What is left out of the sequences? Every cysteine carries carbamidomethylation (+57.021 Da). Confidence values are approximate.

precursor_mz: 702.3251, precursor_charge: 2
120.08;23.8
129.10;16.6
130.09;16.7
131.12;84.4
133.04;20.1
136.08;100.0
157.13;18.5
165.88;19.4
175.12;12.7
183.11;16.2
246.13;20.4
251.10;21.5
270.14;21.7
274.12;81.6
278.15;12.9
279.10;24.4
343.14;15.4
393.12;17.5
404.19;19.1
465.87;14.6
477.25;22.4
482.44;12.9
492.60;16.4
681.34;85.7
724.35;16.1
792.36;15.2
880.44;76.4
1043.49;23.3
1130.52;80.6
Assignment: ICSYAQGFAQMK
How sure: 99%
Intensity explained: 70%
Matched peaks:
- 120.08: immonium F
- 129.10: y1-H2O
- 130.09: y1-NH3
- 133.04: immonium C(cam)
- 136.08: immonium Y
- 246.13: a2
- 251.10: int. SY
- 274.12: b2
- 278.15: y2
- 343.14: b3-H2O
- 404.19: int. AQGF
- 477.25: y4
- 681.34: y6
- 792.36: y7-NH3
- 880.44: y8
- 1043.49: y9
- 1130.52: y10

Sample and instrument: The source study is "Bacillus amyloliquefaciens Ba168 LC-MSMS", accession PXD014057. Species sampled: Bacillus amyloliquefaciens. Shotgun proteomic profiling of the secreted proteins of the biocontrol strain Bacillus amyloliquefaciens Ba168 to identify antimicrobial proteins active against apple blue mold (Penicillium expansum). A single culture supernatant protein sample was analysed; no comparative groups. Recorded for this sample: strain: Ba168 (CGMCC 6462); material: culture supernatant proteins; medium: inorganic nitrogen medium (glucose, ammonium sulfate); time: 72 h; extract: ammonium sulfate precipitate, tryptic digest. The peptides result from digestion with trypsin. The measurements were made on Q Exactive.